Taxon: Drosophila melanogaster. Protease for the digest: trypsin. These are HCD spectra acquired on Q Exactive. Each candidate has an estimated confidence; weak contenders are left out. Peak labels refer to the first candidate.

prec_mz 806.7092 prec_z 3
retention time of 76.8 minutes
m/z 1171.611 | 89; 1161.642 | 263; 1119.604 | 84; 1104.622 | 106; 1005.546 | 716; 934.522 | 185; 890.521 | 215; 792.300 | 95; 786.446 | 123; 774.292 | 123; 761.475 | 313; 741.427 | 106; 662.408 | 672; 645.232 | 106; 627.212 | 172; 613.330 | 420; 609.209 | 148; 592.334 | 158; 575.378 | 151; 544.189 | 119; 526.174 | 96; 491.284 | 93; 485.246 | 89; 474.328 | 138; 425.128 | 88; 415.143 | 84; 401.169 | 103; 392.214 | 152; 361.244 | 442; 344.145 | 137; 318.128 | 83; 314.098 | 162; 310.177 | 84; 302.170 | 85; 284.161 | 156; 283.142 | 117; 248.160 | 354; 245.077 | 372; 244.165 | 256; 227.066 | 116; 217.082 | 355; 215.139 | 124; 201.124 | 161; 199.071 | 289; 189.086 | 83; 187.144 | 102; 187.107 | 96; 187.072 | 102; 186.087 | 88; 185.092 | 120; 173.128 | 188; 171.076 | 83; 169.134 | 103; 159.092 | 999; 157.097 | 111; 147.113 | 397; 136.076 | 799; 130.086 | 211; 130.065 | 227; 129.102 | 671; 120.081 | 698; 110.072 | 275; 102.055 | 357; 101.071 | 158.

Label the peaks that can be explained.
147.113: y1 | 248.160: y2 | 361.244: y3 | 474.328: y4 | 575.378: y5 | 662.408: y6 | 761.475: y7 | 890.521: y8 | 1005.546: y9 | 1104.622: y10 | 1161.642: y11 | 245.077: b2 | 129.102: y1-H2O | 130.086: y1-NH3 | 227.066: b2-H2O | 314.098: b3-H2O | 544.189: b5-H2O | 645.232: b6-H2O | 792.300: b7-H2O | 102.055: a1 | 217.082: a2 | 157.097: int GV | 171.076: int ST-H2O | 187.072: int EG | 187.107: int VS | 187.144: int TI-CO | 189.086: int ST | 215.139: int TI | 284.161: int STI-H2O | 302.170: int STI | 318.128: int SET | 344.145: int VDE | 401.169: int EGVD | 120.081: imm. F

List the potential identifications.
EDSETTFSSGSEGVDEVSTILTK (high)

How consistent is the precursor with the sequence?
A theoretical m/z of 806.7063 puts the error at +3.6 ppm.